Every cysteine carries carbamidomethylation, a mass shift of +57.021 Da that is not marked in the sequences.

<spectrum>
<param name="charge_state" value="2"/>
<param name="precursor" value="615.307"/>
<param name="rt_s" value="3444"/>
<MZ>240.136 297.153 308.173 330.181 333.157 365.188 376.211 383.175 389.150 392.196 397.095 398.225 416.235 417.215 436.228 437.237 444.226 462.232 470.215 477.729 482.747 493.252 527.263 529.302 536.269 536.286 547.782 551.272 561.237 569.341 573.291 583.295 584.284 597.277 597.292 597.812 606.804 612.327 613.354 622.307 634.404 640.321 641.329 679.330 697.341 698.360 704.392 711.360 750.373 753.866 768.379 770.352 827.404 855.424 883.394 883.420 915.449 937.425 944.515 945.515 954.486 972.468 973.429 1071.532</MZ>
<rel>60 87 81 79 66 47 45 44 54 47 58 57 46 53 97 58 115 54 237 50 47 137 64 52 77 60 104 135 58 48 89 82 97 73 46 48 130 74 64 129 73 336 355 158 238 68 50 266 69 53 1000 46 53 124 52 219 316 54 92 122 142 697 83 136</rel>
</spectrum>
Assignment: GTVGFGAGLHGWA
Match confidence: very strong
Other contenders: -
Mods: none | Monoisotopic mass: 1228.5989 Da | Backbone bonds with an ion: 10 of 12 | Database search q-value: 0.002 | Peptide ends: one end was not made by the enzyme | Order not fixed by the main ion series: G1-T2, W12-A13
Labelled peaks: y3 at 333.16, y4 at 470.22, y5 at 583.30, y6 at 640.32, y7 at 711.36, y8 at 768.38, y9 at 915.45, y10 at 972.47, y11 at 1071.53, y11(2+) at 536.27, b5 at 462.23, b11 at 954.49, b3-H2O at 240.14, b4-H2O at 297.15, b5-H2O at 444.23, parent-NH3(2+) at 606.80, GLH internal at 308.17

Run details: Origin (species): Adineta vaga. Conditions of this sample: material: whole animal soluble protein extract. The proteins had been digested by trypsin. Data were collected on timsTOF Pro.